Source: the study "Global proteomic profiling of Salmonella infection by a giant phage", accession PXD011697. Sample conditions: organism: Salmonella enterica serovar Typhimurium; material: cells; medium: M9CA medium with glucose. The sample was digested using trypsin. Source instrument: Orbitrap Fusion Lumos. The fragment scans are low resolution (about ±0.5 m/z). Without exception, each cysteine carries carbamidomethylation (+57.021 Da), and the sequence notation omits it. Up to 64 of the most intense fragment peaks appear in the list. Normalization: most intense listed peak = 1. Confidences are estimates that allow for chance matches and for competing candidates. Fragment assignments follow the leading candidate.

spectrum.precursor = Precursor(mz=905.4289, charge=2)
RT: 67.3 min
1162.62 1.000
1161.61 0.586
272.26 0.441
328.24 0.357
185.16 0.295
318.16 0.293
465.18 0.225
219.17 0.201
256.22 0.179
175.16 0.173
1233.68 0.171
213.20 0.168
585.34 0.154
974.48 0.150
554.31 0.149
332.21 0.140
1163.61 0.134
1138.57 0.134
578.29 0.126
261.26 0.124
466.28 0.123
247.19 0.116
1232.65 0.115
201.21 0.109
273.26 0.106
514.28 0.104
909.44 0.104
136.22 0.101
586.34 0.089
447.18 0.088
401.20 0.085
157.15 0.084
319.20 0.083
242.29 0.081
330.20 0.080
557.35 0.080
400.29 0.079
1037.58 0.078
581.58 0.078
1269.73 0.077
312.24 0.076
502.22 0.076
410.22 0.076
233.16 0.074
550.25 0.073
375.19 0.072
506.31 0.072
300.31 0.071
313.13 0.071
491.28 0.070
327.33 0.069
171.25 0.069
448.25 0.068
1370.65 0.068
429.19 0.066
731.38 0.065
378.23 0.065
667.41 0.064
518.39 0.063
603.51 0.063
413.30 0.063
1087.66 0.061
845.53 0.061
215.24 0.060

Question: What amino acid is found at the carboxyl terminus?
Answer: Arginine (R).

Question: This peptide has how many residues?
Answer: Peptide length = 16 residues.

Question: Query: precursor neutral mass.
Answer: 1808.843 Da, which is the difference m/z − 1.00728 multiplied by 2.

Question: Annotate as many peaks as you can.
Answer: y1 +R = 175.16 | y2 +P = 272.26 | y3 +E = 401.20 | y4 +L = 514.28 | y10 = 1161.61 | y10(2+) = 581.58 | y11 +A = 1232.65 | b2 +DM = 247.19 | b3 +A = 318.16 | b4 +M(+15.99) = 465.18 | b5 +L = 578.29 | y1-H2O = 157.15 | b4-H2O = 447.18 | a2 = 219.17 | a5 = 550.25 | imm(Y) = 136.22

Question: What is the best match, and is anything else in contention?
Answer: DMAM(+15.99)LAPGYTQTLEPR
Match probability: 0.99

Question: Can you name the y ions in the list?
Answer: y1, y2, y3, y4, y10 and y11.